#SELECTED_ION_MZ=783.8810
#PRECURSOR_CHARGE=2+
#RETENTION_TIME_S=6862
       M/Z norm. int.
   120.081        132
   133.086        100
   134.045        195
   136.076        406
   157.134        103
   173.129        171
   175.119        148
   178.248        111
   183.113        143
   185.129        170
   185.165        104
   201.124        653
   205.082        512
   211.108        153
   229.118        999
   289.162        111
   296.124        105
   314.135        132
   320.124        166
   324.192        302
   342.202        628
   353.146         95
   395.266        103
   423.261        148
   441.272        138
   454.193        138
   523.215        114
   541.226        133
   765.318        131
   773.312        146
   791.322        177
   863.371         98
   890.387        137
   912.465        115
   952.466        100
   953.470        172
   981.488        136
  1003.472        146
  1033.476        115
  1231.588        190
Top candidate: EVIVGPDTTSYSLAD
Assignment confidence: 90%
Elemental formula: C68H107N15O27
Share of listed intensity explained: 63%
Bond coverage: 6 of 14
Protein: Tenascin (TNC, P24821)
Taxon: Homo sapiens
Neutral mass: 1565.747 Da
Peak labels: {"134.045": "y1", "205.082": "y2", "229.118": "b2", "342.202": "b3", "441.272": "b4", "912.465": "b9", "211.108": "b2-H2O", "324.192": "b3-H2O", "423.261": "b4-H2O", "981.488": "b10-H2O", "1231.588": "b12-H2O", "201.124": "a2", "157.134": "int LA-CO", "185.129": "int LA", "296.124": "int PDT-H2O", "314.135": "int PDT", "136.076": "immonium Y"}

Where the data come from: Species sampled: Homo sapiens. Sample details: material: intervertebral disc; extract: 4M guanidine hydrochloride extract, tryptic peptides; fraction: high pH reversed-phase fraction 2. Proteolytic enzyme: trypsin. Fragmentation: HCD; instrument: Orbitrap Fusion Lumos.